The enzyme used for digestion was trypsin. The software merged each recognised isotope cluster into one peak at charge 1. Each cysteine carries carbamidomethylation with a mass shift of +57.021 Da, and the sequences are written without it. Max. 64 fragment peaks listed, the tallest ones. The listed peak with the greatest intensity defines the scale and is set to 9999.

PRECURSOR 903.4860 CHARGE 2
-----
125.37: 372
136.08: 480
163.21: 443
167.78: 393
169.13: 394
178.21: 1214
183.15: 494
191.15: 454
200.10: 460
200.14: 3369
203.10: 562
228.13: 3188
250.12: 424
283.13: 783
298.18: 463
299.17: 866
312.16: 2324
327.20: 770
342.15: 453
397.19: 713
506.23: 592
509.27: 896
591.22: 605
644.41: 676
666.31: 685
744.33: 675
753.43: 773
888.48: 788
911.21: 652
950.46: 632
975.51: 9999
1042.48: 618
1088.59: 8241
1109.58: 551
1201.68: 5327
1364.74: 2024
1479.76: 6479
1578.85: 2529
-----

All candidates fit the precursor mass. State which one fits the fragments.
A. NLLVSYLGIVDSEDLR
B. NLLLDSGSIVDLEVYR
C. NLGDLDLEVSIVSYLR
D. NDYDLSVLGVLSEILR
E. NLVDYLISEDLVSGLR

E, which is NLVDYLISEDLVSGLR.

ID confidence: high
Annotation: {"imm Y": 136.08, "a2": 200.14, "b2": 228.13, "b3": 327.20, "y6": 644.41, "y8": 888.48, "y9": 975.51, "y10": 1088.59, "y11": 1201.68, "y12": 1364.74, "y13": 1479.76, "y14": 1578.85}